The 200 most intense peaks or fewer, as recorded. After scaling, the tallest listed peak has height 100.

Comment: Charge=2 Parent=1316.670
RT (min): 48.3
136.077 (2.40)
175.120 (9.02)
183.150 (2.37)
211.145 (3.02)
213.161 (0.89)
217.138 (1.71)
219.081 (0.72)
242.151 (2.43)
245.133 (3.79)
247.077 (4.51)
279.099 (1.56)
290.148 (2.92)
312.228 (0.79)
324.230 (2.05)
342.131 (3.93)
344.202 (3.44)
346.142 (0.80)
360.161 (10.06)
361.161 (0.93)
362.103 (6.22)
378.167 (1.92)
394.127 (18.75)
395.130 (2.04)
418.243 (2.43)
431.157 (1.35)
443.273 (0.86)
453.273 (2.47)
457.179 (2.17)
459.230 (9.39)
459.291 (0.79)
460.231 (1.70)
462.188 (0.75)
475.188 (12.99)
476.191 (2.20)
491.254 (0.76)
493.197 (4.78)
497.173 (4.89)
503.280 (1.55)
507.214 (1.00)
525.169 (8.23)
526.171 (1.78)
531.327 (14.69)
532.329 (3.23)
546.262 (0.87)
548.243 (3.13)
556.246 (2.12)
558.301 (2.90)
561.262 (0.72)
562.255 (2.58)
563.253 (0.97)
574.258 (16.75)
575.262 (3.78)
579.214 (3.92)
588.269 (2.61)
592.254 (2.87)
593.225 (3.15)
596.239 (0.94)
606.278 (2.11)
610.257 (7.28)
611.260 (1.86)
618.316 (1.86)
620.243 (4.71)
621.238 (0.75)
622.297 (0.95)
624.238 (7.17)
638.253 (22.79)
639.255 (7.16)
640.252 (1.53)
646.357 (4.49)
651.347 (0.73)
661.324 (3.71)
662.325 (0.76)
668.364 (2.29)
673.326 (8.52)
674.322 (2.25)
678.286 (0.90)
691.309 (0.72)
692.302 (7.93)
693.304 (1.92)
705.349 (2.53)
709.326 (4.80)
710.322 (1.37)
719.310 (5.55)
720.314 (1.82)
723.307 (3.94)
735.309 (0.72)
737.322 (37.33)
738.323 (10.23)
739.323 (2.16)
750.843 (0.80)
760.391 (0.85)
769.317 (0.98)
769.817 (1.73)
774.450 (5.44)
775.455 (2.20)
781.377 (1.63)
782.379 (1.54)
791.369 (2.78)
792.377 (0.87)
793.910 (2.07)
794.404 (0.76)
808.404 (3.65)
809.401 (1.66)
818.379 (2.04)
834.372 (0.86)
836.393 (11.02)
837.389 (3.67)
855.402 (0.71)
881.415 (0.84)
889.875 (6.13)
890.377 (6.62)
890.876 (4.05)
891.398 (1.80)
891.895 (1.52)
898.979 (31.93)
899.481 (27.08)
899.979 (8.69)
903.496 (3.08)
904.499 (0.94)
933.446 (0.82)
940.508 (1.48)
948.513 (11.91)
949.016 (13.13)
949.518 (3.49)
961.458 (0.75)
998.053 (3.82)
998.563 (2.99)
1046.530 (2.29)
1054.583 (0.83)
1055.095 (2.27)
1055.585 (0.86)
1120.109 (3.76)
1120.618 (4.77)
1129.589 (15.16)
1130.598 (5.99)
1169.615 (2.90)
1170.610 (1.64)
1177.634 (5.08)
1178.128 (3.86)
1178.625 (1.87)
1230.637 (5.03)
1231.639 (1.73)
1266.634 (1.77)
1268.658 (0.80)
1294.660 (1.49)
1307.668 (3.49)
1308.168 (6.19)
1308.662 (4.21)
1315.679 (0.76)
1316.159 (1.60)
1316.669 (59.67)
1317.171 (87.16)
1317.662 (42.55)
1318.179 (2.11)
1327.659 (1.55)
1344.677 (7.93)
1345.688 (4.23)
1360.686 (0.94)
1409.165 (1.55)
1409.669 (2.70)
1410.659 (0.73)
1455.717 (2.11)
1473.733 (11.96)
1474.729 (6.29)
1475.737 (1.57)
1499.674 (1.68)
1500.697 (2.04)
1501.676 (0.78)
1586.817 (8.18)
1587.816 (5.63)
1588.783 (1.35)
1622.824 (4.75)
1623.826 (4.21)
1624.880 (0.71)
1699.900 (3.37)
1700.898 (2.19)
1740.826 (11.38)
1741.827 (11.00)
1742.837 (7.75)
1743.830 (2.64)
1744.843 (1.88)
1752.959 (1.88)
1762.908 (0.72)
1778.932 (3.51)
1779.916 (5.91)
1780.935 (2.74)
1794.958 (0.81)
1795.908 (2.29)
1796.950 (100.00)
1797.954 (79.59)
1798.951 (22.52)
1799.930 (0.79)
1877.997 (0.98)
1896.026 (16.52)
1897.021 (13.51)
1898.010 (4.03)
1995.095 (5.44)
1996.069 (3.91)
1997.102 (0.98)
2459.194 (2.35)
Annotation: 175.120 [y1 +R], 290.148 [y2 +D], 418.243 [y3 +K], 531.327 [y4 +L], 646.357 [y5 +D], 774.450 [y6 +K], 903.496 [y7 +E], 1129.589 [y9 +PE], 1230.637 [y10 +T], 1344.677 [y11 +N], 1473.733 [y12 +E], 1586.817 [y13 +I], 793.910 [y13²⁺], 1699.900 [y14 +I], 1796.950 [y15 +P], 898.979 [y15²⁺], 1896.026 [y16 +V], 948.513 [y16²⁺], 1995.095 [y17 +V], 998.053 [y17²⁺], 1054.583 [y18²⁺ +L], 1120.109 [y19²⁺ +M], 1177.634 [y20²⁺ +D], 279.099 [b2 +YD], 394.127 [b3 +D], 525.169 [b4 +M], 638.253 [b5 +L], 737.322 [b6 +V], 836.393 [b7 +V], 933.446 [b8 +P], 1046.530 [b9 +I], 1327.659 [y11-NH3], 1455.717 [y12-H2O], 1778.932 [y15-H2O], 1779.916 [y15-NH3], 1877.997 [y16-H2O], 620.243 [b5-H2O], 719.310 [b6-H2O], 818.379 [b7-H2O], 497.173 [a4], 610.257 [a5], 709.326 [a6], 1307.668 [precursor-H2O²⁺], 1308.168 [precursor-NH3²⁺], 1316.669 [precursor²⁺], 183.150 [int(PI-CO)], 211.145 [int(PI)], 213.161 [int(LV)], 217.138 [int(ML-CO)], 219.081 [int(DM-CO)], 245.133 [int(ML)], 247.077 [int(DM)], 312.228 [int(LVV)], 324.230 [int(PII)], 344.202 [int(MLV)], 360.161 [int(DML)], 362.103 [int(DDM)], 443.273 [int(MLVV)], 453.273 [int(PIIE)], 459.230 [int(DMLV)], 475.188 [int(DDML)], 668.364 [int(PIIENT)], 136.077 [imm Y], 361.161 [int(DML) M+1], 395.130 [b3 M+1], 460.231 [int(DMLV) M+1], 476.191 [int(DDML) M+1], 526.171 [b4 M+1], 532.329 [y4 M+1], 611.260 [a5 M+1], 639.255 [b5 M+1], 720.314 [b6-H2O M+1], 738.323 [b6 M+1], 739.323 [b6 M+2], 775.455 [y6 M+1], 794.404 [y13²⁺ M+1], 837.389 [b7 M+1], 899.481 [y15²⁺ M+1], 899.979 [y15²⁺ M+2], 904.499 [y7 M+1], 949.016 [y16²⁺ M+1], 949.518 [y16²⁺ M+2], 998.563 [y17²⁺ M+1], 1120.618 [y19²⁺ M+1], 1130.598 [y9 M+1], 1178.128 [y20²⁺ M+1], 1178.625 [y20²⁺ M+2], 1231.639 [y10 M+1], 1308.662 [precursor-NH3²⁺ M+1], 1317.171 [precursor²⁺ M+1], 1317.662 [precursor²⁺ M+2], 1345.688 [y11 M+1], 1474.729 [y12 M+1], 1475.737 [y12 M+2], 1587.816 [y13 M+1], 1700.898 [y14 M+1], 1797.954 [y15 M+1], 1798.951 [y15 M+2], 1897.021 [y16 M+1], 1898.010 [y16 M+2]
Peptide call: YDDMLVVPIIENTPEEKDLKDR - confident, 99%
Molecular formula: C115H186N28O40S
Calculated monoisotopic mass: 2631.3102 Da
Bonds covered: 19 of 21
Source protein: Methylthioribulose-1-phosphate dehydratase (APIP, Q96GX9)
Protein positions: 155-176
Organism: Homo sapiens
Neutral mass: 2631.325 Da
Residues whose order the peaks leave open: Y1-D2, P14-E15

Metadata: The sample analysed here came from Homo sapiens. Digestion protease: trypsin. Peptides were fragmented with HCD.